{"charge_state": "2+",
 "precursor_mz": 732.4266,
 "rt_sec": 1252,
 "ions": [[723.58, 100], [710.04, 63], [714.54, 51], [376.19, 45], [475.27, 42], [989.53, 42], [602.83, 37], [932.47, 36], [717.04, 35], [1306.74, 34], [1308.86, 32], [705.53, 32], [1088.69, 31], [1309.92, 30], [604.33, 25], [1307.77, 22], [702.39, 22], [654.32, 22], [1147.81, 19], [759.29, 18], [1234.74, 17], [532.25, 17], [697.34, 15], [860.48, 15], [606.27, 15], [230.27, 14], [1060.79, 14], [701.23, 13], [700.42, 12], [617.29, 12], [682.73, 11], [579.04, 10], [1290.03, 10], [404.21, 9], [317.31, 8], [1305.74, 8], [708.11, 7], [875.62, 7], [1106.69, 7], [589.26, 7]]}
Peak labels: y2 +VK(tmt) = 475.27, y3 +E = 604.33, y4 +T = 705.53, y5 +K(ac) = 875.62, y6 +G = 932.47, y8 +SQ = 1147.81, b1 +(tmt)-S = 317.31, b2 +S = 404.21, b3 +Q = 532.25, b4 +G = 589.26, b5 +K(ac) = 759.29, b6 +T = 860.48, b7 +E = 989.53, y1 or a2 = 376.19, p-H2O^2+ = 723.58
Possible identities:
1. (tmt)-SSQGK(ac)TEVK(tmt) (0.99)
Molecular formula: C57[13C]8H112N14[15N]2O21
Theoretical neutral mass: 1462.8397 Da
Precursor error: -0.7 ppm
Explained intensity: 44%
Bonds covered: 7 of 8
Protein: RNA-binding protein 33 (RBM33, Q96EV2)
Taxon: Homo sapiens
Residues whose order the peaks leave open: V8-K9

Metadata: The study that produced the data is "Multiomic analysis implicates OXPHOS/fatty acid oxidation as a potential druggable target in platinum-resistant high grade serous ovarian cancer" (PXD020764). The sample was taken from Homo sapiens. Sample details: material: cells; health: high grade serous ovarian cancer; extract: acetyl-lysine peptide enrichment (acetylome); multiplexed conditions: cell line pairs (platinum-sensitive and resistant), carboplatin 8 h, 24 h or vehicle, plus bridge channel. Digestion: trypsin. Recorded with CID fragmentation (instrument: Orbitrap Fusion). Fragment tolerance: 0.5 m/z.